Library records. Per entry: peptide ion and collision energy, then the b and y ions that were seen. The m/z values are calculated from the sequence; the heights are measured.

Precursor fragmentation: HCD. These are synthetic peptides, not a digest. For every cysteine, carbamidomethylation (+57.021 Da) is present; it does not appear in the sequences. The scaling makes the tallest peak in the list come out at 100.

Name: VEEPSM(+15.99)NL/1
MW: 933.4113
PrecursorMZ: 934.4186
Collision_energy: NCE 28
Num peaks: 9
229.118 4 b2
358.161 4 b3
393.180 10 y3
480.212 4 y4
542.246 7 b5
577.265 100 y5
689.281 9 b6
706.308 12 y6
803.324 7 b7

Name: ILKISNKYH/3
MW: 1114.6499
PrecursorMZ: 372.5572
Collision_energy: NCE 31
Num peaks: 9
156.077 100 y1
319.140 42 y2
355.270 14 b3
445.248 34 y7^2
447.235 15 y3
501.790 10 y8^2
648.310 70 y5
761.394 58 y6
889.489 7 y7

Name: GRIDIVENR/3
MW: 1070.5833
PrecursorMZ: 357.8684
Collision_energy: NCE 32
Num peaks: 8
175.119 24 y1
214.130 7 b2
289.162 18 y2
327.214 2 b3
418.204 43 y3
442.241 100 b4
517.273 16 y4
555.325 20 b5

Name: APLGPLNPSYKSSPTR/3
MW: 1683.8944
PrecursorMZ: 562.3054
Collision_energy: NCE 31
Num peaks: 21
169.097 23 b2
175.119 3 y1
282.181 4 b3
338.193 1 y6^2
339.203 9 b4
373.219 3 y3
460.251 4 y4
511.767 13 y9^2
547.283 21 y5
568.788 16 y10^2
625.330 4 y11^2
663.382 4 b7
673.857 38 y12^2
675.378 10 y6
702.367 100 y13^2
758.910 44 y14^2
807.436 5 y15^2
838.442 6 y7
925.474 5 y8
1022.527 42 y9
1136.569 9 y10

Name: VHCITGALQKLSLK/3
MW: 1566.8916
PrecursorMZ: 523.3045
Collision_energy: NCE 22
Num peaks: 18
147.113 5 y1
237.135 36 b2
347.229 1 y3
370.181 1 b7^2
397.165 5 b3
415.279 2 y7^2
460.313 1 y4
479.308 1 y9^2
529.832 5 y10^2
586.374 16 y11^2
588.408 2 y5
666.389 100 y12^2
711.400 5 b13^2
716.466 4 y6
734.919 4 y13^2
739.356 7 b7
957.609 2 y9
1058.657 1 y10

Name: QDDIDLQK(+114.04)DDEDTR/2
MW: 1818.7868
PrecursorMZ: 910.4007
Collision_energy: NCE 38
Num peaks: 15
175.119 12 y1
244.093 10 b2
276.167 100 y2
359.120 18 b3
391.194 7 y3
520.236 18 y4
587.231 4 b5
635.263 23 y5
750.290 23 y6
992.428 27 y7
1120.487 13 y8
1233.571 21 y9
1348.598 19 y10
1461.682 4 y11
1576.708 2 y12

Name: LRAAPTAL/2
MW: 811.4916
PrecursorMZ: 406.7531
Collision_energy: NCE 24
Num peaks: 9
132.102 49 y1
203.139 26 y2
255.163 2 b5^2
305.687 3 b6^2
341.206 10 b7^2
401.239 4 y4
412.267 10 b4
610.367 48 b6
681.404 100 b7

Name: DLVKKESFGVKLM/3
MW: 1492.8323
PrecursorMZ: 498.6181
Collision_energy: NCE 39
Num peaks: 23
150.058 93 y1
229.118 100 b2
263.142 40 y2
328.187 10 b3
347.701 2 y6^2
357.213 4 b6^2
391.237 48 y3
456.282 2 b4
490.306 6 y4
519.786 9 y9^2
547.327 25 y5
583.834 14 y10^2
616.356 7 b11^2
633.368 12 y11^2
694.396 7 y6
713.419 6 b6
781.428 9 y7
800.451 4 b7
910.470 9 y8
947.520 3 b8
1004.541 6 b9
1038.565 12 y9
1103.609 10 b10

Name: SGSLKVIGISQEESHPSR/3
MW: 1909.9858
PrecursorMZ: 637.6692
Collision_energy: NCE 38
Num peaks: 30
145.061 8 b2
175.119 17 y1
232.093 25 b3
248.635 6 y4^2
262.151 6 y2
292.151 4 y5^2
345.177 9 b4
356.672 2 y6^2
359.204 100 y3
421.194 2 y7^2
473.272 9 b5
485.223 2 y8^2
496.263 24 y4
528.739 10 y9^2
572.340 26 b6
583.295 44 y5
585.281 2 y10^2
613.792 5 y11^2
670.334 4 y12^2
685.424 12 b7
712.337 39 y6
742.446 34 b8
783.915 2 y14^2
841.380 41 y7
855.530 13 b9
942.562 3 b10
969.438 14 y8
1056.470 33 y9
1226.576 13 y11
1339.660 2 y12

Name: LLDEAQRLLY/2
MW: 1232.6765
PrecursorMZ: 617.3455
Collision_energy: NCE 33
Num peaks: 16
182.081 9 y1
227.175 18 b2
295.165 4 y2
342.202 8 b3
413.725 13 b7^2
470.267 2 b8^2
471.245 2 b4
564.350 7 y4
692.409 13 y5
763.446 23 y6
826.442 25 b7
892.489 23 y7
939.526 20 b8
1007.516 100 y8
1052.610 7 b9
1120.600 15 y9

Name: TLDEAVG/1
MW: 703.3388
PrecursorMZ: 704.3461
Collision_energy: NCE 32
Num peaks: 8
175.108 11 y2
215.139 49 b2
246.145 4 y3
330.166 100 b3
375.187 5 y4
459.209 46 b4
530.246 66 b5
629.314 8 b6